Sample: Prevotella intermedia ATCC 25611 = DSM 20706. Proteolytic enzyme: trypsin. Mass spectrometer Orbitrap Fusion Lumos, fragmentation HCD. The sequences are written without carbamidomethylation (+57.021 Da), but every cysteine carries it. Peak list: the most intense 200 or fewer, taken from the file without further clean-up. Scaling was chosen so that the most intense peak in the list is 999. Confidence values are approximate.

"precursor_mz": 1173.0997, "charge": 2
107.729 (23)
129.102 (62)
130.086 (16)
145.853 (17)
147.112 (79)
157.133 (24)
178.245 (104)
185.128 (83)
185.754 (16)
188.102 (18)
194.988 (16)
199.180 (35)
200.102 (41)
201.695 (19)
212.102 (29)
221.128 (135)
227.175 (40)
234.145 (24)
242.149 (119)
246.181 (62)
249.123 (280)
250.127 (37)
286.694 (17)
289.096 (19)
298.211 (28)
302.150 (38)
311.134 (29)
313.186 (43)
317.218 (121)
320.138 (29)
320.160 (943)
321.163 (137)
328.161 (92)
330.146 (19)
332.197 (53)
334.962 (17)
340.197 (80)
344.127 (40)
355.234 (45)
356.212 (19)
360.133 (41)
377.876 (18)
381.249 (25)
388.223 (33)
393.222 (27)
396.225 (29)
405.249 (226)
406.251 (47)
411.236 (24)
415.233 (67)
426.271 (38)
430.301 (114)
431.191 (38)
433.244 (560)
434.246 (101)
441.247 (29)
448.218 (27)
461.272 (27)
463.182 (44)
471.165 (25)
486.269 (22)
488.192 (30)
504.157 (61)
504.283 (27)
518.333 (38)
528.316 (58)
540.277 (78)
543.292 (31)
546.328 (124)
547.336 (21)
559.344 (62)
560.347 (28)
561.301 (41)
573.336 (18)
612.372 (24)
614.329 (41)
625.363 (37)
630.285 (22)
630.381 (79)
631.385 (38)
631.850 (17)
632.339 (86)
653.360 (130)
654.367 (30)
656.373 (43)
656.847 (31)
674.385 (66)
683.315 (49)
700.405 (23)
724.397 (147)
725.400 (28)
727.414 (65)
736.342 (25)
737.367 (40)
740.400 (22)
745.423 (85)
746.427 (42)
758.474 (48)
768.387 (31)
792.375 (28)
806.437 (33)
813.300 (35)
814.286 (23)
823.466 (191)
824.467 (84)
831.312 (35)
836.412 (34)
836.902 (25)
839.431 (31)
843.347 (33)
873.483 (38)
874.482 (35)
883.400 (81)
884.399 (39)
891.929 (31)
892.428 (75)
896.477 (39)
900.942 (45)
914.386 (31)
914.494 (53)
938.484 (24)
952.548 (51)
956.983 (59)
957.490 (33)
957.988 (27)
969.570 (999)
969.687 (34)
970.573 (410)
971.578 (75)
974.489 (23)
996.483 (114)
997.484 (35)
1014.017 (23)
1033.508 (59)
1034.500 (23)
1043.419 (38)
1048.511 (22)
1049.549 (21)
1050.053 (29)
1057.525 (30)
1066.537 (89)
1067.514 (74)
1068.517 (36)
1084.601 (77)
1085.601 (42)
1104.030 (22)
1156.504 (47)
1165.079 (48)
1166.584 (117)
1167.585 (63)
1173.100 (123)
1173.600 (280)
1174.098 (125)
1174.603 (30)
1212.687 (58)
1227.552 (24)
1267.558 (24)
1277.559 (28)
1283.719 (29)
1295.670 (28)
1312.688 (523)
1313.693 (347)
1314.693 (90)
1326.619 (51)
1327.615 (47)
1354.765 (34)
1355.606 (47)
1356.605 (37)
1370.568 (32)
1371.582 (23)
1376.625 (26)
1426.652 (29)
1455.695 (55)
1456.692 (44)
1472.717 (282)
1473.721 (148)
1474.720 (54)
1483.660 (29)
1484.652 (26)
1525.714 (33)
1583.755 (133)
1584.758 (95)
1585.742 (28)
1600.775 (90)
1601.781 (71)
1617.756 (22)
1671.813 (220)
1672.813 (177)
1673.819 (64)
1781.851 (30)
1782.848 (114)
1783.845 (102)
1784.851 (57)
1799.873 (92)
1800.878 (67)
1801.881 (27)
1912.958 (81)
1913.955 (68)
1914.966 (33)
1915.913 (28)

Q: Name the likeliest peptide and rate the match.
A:
#1 TFAIIQAQCPMDPNKAEIAVK [99%]

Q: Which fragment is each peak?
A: y9 969.570, b3 320.160, b4 433.244, y12 1312.688, y9 13C 970.573, y12 13C 1313.693, y13 1472.717, p^2+ 13C 1173.600, b2 249.123, a4 405.249, y15 1671.813, y15 13C 1672.813, y13 13C 1473.721, b3 13C 321.163, a2 221.128, y14-NH3 1583.755, internal PNKAEI 653.360, p^2+ 13C2 1174.098, b5 546.328, p^2+ 1173.100, y3 317.218, internal IQ 242.149, y4 430.301, y16-NH3 1782.848, y16-NH3 13C 1783.845, b4 13C 434.246, y14-NH3 13C 1584.758, y16 1799.873, internal QAQ 328.161, y12 13C2 1314.693, y14 1600.775, b7 745.423, internal AI 185.128, y17 1912.958, internal PNK 340.197, y6 630.381, y1 147.112, internal PNKAE 540.277, y10 1084.601, y9 13C2 971.578, y14 13C 1601.781, y17 13C 1913.955, b4-H2O 415.233, y16 13C 1800.878, b6 674.385, b7-H2O 727.414, y15 13C2 1673.819, y1-H2O 129.102, y5 559.344, y2 246.181, internal CPMD 504.157, y17^2+ 956.983, b9 1033.508, b5-H2O 528.316, y16-NH3 13C2 1784.851, y13 13C2 1474.720, internal FAI 332.197, y9-NH3 952.548, internal PMDPNK 683.315, y7 758.474, a4 13C 406.251, internal IIQ 355.234, internal IQA 313.186, b6-H2O 656.373, y10 13C 1085.601, b7 13C 746.427, internal QA 200.102, internal AQC 360.133, internal PMD 344.127, internal II 227.175, internal AIIQ 426.271, a5 518.333, b3-H2O 302.150, y6 13C 631.385, b8 873.483, b2 13C 250.127, b8 13C 874.482, internal II-CO 199.180, y15^2+ 836.412, y17^2+ 13C 957.490, y17 13C2 1914.966, y16-NH3^2+ 891.929, y12^2+ 656.847, p^2+ 13C3 1174.603, internal PNKAEI 13C 654.367, y16-H2O 1781.851, internal QAQC 488.192, internal PN 212.102, internal IQAQ 441.247, y12-NH3 1295.670, y14-NH3^2+ 792.375, y5 13C 560.347, internal AII 298.211, b17 1915.913, y17^2+ 13C2 957.988, y16 13C2 1801.881, b12 1376.625, internal AI-CO 157.133, y6-H2O 612.372, internal PNKA 411.236, b5 13C 547.336, internal QC 289.096, y1-NH3 130.086

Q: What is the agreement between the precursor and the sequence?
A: The error is -3.0 ppm relative to the theoretical m/z of 1173.1032.

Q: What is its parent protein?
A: Probable zinc protease pqqL (PI172_0425, A0AAD1BGP7), residues 827 to 847 (shared; other genes: 13).

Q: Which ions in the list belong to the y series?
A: y1, y2, y3, y4, y5, y6, y7, y9, y10, y12, y13, y14, y15, y16 and y17.